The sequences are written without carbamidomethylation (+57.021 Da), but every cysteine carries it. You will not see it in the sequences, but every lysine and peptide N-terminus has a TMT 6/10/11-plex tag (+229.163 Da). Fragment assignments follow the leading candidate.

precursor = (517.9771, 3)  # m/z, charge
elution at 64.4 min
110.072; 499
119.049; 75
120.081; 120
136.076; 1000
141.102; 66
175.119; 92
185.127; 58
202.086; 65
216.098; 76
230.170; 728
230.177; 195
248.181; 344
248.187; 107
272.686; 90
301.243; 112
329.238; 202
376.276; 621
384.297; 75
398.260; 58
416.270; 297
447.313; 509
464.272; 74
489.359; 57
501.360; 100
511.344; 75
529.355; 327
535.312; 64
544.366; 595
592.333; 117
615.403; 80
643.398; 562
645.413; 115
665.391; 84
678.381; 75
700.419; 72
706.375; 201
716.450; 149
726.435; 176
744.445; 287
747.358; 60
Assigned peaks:
  376.28 y(1)
  447.31 y(2)
  544.37 y(3)
  272.69 y(3)(2+)
  645.41 y(4)
  329.24 b(1)
  416.27 b(2)
  529.36 b(3)
  643.40 b(4)
  744.45 b(5)
  398.26 b(2)-H2O
  511.34 b(3)-H2O
  726.44 b(5)-H2O
  301.24 a(1)
  501.36 a(3)
  615.40 a(4)
  716.45 a(5)
  216.10 int(NT)
  136.08 imm. Y
  230.17 tag ion
ID: VSLNTYTPAK (0.99)
PTMs: only the fixed ones | Molecular formula: C65[13C]8H120N14[15N]2O20 | Calculated monoisotopic mass: 1550.9074 Da | Matched intensity: 71% | Bonds covered: 9 of 9 | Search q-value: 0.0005 | Protein match: Inositol hexakisphosphate and diphosphoinositol-pentakisphosphate kinase 2 (PPIP5K2, O43314) | Species: Homo sapiens | Observed mass: 1550.909 Da | Order not shown by the fragments: none

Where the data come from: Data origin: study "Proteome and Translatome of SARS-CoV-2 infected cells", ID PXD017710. The sample was taken from Homo sapiens. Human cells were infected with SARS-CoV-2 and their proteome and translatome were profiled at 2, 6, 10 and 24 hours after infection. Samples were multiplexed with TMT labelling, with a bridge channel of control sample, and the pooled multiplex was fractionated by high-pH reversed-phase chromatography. Experimental condition: run type: fraction series; material: cells; fraction: 6. The protein sample was treated with trypsin for digestion. Acquisition details: instrument Q Exactive HF, fragmentation HCD.